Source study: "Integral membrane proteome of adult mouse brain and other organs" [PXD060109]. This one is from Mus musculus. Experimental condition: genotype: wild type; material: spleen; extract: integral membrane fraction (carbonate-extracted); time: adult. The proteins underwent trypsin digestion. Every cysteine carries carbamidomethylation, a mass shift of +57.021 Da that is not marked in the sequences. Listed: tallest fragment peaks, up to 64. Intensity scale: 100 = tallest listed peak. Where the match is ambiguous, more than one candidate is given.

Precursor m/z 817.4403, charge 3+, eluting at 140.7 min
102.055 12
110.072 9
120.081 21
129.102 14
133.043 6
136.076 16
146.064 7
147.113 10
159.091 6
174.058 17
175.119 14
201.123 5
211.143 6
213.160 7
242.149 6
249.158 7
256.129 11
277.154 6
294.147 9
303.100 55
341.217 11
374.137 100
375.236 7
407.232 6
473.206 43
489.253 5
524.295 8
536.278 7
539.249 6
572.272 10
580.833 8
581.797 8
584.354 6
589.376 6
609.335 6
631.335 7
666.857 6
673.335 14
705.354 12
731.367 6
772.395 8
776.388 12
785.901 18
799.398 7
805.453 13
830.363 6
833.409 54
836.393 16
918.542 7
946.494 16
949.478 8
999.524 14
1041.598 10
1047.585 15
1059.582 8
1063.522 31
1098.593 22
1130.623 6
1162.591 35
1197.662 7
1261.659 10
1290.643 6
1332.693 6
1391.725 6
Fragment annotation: 102.055 (imm. E); 110.072 (imm. H); 133.043 (imm. C(cam)); 175.119 (y1); 242.149 (internal LGA); 375.236 (y3); 524.295 (b10++); 580.833 (b11++); 705.354 (y6); 776.388 (y7); 805.453 (b8); 833.409 (y8); 918.542 (b9); 946.494 (y9); 1047.585 (b10); 1059.582 (y10); 1130.623 (y11); 1290.643 (y12); 1391.725 (b13)
Likeliest peptide: HLSLPSGLLELCALLGASQDSLR
Match probability: 99%
Mods: only the fixed ones
Error: -0.3 ppm
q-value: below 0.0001
Protein: DENN domain-containing protein 3 (Dennd3, A2RT67)
Position in protein: 8-30
Neutral mass: 2449.299 Da
Residues the ladder does not order: H1-L8, S18-D20, S21-L22